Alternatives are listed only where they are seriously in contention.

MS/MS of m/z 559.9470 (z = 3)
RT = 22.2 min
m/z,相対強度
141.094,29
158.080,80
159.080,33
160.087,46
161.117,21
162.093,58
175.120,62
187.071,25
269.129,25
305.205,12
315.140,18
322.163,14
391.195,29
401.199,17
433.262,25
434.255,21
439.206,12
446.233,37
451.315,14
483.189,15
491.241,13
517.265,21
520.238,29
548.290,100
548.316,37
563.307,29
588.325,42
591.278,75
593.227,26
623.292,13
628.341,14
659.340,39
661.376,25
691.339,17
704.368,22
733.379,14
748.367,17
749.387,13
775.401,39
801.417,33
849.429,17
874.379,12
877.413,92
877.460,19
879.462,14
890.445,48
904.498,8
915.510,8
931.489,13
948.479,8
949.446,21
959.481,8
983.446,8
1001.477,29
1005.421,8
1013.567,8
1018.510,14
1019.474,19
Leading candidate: [iTRAQ8plex]-EEAGGEAAAAAAAER - high, 99%
Mods: an iTRAQ 8-plex tag on the N-terminus
Chemical formula: C61[13C]7H112N21[15N]O27
Intensity explained: 27%
Cleavages seen: 9 of 14
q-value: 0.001
From protein: ARID domain-containing protein (ARID1A, A0ABI8A5L4)
Protein positions: 32-46
Taxon: Felis catus
Order not shown by the fragments: A3-G4, A12-E14
Peak labels:
175.12: y1
434.26: b1
446.23: y4
517.27: y5
563.31: b2
659.34: y7
691.34: b4
748.37: b5
801.42: y9
877.41: b6
1001.48: b8-H2O
1019.47: b8

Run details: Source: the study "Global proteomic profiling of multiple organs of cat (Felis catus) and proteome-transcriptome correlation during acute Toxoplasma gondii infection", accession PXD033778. The specimen is from Felis catus. Recorded for this sample: time: 7 days post-infection. The digesting enzyme was trypsin. The experiment used TripleTOF 5600 as its mass spectrometer.